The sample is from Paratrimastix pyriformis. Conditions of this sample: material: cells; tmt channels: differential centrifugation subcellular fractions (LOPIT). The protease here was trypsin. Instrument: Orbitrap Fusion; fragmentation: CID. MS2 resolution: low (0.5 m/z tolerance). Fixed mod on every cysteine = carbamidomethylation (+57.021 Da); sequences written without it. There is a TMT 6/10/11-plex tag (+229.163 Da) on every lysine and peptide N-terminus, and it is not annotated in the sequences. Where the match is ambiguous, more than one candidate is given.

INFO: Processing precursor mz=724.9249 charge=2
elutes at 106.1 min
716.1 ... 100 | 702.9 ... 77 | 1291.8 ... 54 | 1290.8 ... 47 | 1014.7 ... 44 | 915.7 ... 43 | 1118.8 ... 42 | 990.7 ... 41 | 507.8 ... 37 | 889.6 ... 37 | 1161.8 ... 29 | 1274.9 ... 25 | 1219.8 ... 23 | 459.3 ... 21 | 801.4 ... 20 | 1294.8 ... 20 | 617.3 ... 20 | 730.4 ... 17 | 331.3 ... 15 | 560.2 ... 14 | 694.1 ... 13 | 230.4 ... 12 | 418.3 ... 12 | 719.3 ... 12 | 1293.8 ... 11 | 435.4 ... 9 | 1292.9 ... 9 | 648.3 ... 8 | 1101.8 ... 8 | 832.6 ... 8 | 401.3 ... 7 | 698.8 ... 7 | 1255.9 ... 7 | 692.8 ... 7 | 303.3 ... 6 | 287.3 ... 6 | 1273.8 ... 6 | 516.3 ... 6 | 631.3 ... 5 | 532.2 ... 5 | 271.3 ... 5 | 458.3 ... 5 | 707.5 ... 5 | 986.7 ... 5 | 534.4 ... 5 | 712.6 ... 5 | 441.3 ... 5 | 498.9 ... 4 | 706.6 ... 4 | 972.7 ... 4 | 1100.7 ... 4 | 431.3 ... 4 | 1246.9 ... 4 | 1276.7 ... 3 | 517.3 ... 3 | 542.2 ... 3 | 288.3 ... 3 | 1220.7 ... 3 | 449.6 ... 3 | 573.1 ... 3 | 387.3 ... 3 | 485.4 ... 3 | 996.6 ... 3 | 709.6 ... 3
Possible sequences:
1. TQTGLANVFLR - confident, 99%
Chemical formula: C62[13C]4H110N17[15N]O18
Theoretical neutral mass: 1447.8350 Da
Precursor error: +0.2 ppm
Explained intensity: 58%
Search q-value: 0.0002
Protein's organism: Paratrimastix pyriformis
Neutral mass: 1447.835 Da
Order not fixed by the main ion series: none
What each peak is:
- 271.3: y2-NH3
- 303.3: a1
- 331.3: b1
- 418.3: y3-NH3
- 431.3: a2
- 435.4: y3
- 441.3: b2-H2O
- 459.3: b2
- 534.4: y4
- 560.2: b3 or y10^2
- 617.3: b4
- 648.3: y5
- 712.6: b5-H2O
- 716.1: p-H2O^2
- 719.3: y6
- 730.4: b5
- 801.4: b6
- 832.6: y7
- 889.6: y8
- 915.7: b7
- 972.7: y9-H2O
- 986.7: a8
- 990.7: y9
- 996.6: b8-H2O
- 1014.7: b8
- 1100.7: y10-H2O
- 1101.8: y10-NH3
- 1118.8: y10
- 1161.8: b9
- 1246.9: a10
- 1274.9: b10